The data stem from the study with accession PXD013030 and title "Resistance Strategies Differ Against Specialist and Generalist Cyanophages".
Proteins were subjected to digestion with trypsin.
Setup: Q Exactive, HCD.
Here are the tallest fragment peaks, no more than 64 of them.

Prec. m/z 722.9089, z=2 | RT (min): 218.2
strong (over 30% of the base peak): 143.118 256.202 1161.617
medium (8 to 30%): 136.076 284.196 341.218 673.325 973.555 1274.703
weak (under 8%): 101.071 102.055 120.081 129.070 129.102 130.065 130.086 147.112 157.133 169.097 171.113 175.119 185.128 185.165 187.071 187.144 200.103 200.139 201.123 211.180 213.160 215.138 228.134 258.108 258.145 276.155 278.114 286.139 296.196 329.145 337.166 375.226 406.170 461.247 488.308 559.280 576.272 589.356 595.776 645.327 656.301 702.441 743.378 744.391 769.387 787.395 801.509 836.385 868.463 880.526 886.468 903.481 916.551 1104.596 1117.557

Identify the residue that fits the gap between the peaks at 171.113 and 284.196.
They sit 113.083 apart, and that matches leucine or isoleucine (L/I) (residue mass 113.084).

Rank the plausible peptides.
[+57.0215]-ILGMGDVLTLVEK (prob. 85%)

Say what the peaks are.
imm(E)	102.055
y1-H2O	129.102
y1-NH3	130.086
a1	143.118
y1	147.112
b1	171.113
internal-VL-CO	185.165
internal-LT-CO	187.144
internal-VL	213.160
internal-LT	215.138
a2	256.202
y2-H2O	258.145
y2	276.155
b2	284.196
b3	341.218
y3	375.226
y4	488.308
y5	589.356
y6	702.441
b7	743.378
y7	801.509
y9	973.555
y10	1104.596
y11	1161.617
y12	1274.703